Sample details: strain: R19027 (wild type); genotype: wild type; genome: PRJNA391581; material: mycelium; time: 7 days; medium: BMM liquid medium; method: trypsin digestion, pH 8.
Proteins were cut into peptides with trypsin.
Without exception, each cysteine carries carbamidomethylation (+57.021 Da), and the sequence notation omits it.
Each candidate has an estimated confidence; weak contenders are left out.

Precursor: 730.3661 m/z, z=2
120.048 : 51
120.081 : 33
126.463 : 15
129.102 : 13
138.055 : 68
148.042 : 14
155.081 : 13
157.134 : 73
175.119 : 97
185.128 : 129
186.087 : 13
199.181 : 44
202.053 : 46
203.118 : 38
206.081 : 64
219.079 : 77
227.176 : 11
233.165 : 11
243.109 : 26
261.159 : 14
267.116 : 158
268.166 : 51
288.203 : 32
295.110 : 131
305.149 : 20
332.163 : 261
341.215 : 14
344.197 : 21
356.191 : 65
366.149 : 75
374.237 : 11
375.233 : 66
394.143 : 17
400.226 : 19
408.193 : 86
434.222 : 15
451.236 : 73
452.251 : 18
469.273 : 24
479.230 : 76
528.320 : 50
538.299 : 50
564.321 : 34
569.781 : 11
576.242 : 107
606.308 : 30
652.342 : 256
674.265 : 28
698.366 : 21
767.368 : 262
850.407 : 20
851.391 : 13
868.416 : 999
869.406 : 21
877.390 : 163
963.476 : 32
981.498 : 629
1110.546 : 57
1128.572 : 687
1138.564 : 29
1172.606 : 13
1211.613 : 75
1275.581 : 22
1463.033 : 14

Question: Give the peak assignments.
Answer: 175.119 [y1], 288.203 [y2], 375.233 [y3], 538.299 [y4], 652.342 [y5], 767.368 [y6], 868.416 [y7], 981.498 [y8], 1128.572 [y9], 185.128 [b2], 332.163 [b3], 479.230 [b4], 850.407 [y7-H2O], 851.391 [y7-NH3], 1110.546 [y9-H2O], 268.166 [b3-CH4SO], 528.320 [b5-CH4SO], 157.134 [a2], 451.236 [a4], 698.366 [parent-CH4SO++], 219.079 [internal-AM[+15.9949]], 233.165 [internal-FL-CO], 261.159 [internal-FL], 267.116 [internal-M[+15.9949]F-CO], 295.110 [internal-M[+15.9949]F], 366.149 [internal-AM[+15.9949]F], 408.193 [internal-M[+15.9949]FL], 120.081 [Imm-F]

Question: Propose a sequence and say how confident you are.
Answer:
- LAM[+15.9949]FLTDNYSIR 0.99
Likely co-fragmented peptide: IINAGIPGFPCDGK, 2+, precursor 729.87. Ions: 227.176 [b2], 341.215 [b3], 469.273 [b5], 576.242 [y5], 877.390 [y8]